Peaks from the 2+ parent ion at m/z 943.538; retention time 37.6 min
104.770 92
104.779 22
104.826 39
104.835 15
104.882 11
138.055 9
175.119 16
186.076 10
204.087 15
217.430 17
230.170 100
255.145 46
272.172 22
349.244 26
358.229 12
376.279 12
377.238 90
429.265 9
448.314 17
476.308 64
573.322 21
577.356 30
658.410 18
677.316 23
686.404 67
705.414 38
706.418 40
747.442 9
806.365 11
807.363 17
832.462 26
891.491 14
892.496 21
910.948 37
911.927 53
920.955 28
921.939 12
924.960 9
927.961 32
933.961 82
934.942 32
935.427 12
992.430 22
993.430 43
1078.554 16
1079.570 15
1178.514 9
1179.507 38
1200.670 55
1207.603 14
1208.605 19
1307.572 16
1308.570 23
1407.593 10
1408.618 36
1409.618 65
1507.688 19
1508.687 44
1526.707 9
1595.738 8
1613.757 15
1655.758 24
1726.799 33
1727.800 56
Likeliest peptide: [TMT6plex]-QASGIPGLTPTEEK[TMT6plex], probability 0.90
Chemical formula: C77[13C]8H142N18[15N]2O27 | Intensity explained: 17% | Bond coverage: 6 of 13 | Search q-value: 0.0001 | Source protein: Cytochrome P450 20A1 (Cyp20a1, Q6P7D4) | Location: 28-41 | Stretches of unproven order: S3-G4, P6-T9, P10-E13
Fragment ions:
104.770 92 unassigned
104.779 22 unassigned
104.826 39 unassigned
104.835 15 unassigned
104.882 11 unassigned
138.055 9 unassigned
175.119 16 unassigned
186.076 10 unassigned
204.087 15 unassigned
217.430 17 unassigned
230.170 100 whole tag
255.145 46 unassigned
272.172 22 unassigned
349.244 26 unassigned
358.229 12 b_1
376.279 12 y_1
377.238 90 unassigned
429.265 9 b_2
448.314 17 unassigned
476.308 64 unassigned
573.322 21 b_4
577.356 30 unassigned
658.410 18 a_5
677.316 23 unassigned
686.404 67 b_5
705.414 38 unassigned
706.418 40 unassigned
747.442 9 unassigned
806.365 11 unassigned
807.363 17 unassigned
832.462 26 y_5
891.491 14 unassigned
892.496 21 unassigned
910.948 37 unassigned
911.927 53 unassigned
920.955 28 unassigned
921.939 12 unassigned
924.960 9 unassigned
927.961 32 unassigned
933.961 82 unassigned
934.942 32 unassigned
935.427 12 unassigned
992.430 22 unassigned
993.430 43 unassigned
1078.554 16 unassigned
1079.570 15 unassigned
1178.514 9 unassigned
1179.507 38 unassigned
1200.670 55 y_9
1207.603 14 unassigned
1208.605 19 unassigned
1307.572 16 unassigned
1308.570 23 unassigned
1407.593 10 unassigned
1408.618 36 unassigned
1409.618 65 unassigned
1507.688 19 unassigned
1508.687 44 unassigned
1526.707 9 unassigned
1595.738 8 unassigned
1613.757 15 unassigned
1655.758 24 unassigned
1726.799 33 unassigned
1727.800 56 unassigned

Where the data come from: Sample species: Rattus norvegicus. Experimental condition: material: adenohypophysis; multiplexed conditions: negative control and GnRH (gonadorelin) treated. Digested with trypsin. Note that the data were acquired on Q Exactive HF with HCD fragmentation.